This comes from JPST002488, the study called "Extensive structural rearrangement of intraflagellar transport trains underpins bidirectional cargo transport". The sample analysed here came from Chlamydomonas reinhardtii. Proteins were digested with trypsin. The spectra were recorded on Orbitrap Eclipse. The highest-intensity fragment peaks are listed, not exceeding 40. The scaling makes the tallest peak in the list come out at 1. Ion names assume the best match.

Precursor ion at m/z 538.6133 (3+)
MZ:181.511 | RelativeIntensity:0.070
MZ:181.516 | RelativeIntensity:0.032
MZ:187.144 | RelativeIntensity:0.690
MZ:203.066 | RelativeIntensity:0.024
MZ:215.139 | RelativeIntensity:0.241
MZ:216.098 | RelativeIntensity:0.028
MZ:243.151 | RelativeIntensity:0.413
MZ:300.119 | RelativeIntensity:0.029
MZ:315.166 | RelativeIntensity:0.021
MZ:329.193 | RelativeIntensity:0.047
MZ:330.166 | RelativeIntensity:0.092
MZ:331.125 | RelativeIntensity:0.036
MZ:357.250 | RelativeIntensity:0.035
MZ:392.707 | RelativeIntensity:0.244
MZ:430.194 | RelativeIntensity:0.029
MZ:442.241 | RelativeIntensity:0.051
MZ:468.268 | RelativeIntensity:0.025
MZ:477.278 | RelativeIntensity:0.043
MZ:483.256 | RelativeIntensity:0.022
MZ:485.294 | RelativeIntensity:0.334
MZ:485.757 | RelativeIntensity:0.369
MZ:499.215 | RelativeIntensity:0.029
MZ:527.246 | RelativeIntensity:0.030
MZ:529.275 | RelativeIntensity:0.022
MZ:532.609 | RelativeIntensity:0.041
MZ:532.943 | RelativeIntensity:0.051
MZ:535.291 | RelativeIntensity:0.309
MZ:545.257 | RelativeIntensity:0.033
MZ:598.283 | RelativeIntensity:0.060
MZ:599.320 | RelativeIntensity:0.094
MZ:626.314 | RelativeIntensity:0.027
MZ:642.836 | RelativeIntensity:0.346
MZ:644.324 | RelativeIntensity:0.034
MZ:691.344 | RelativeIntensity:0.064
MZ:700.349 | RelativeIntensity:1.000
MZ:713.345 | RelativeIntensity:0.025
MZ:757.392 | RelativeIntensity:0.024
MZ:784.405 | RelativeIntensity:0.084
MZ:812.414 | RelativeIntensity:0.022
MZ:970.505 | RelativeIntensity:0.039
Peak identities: y4 (485.294), y4^2+ (243.151), y7 (784.405), y7^2+ (392.707), y8^2+ (442.241), y9 (970.505), y9^2+ (485.757), y10^2+ (535.291), y11^2+ (599.320), y12^2+ (642.836), y13^2+ (700.349), b2 (215.139), b3 (330.166), b5 (545.257), b6 (644.324), y4-NH3 (468.268), y13-H2O^2+ (691.344), b5-H2O (527.246), b6-H2O (626.314), b7-H2O (713.345), b8-H2O (812.414), a2 (187.144), prec-H2O^3+ (532.609), prec-NH3^3+ (532.943), internal DS (203.066), internal SQ (216.098), internal PSD (300.119), internal SQV (315.166), internal DSQ (331.125), internal DSQV (430.194)
Assignment: TLDSQVSVPSDPRGR
Probability correct: 0.99
Precursor mass error: +0.7 ppm | Cleavages seen: 8 of 14 | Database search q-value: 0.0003 | Measured neutral mass: 1612.818 Da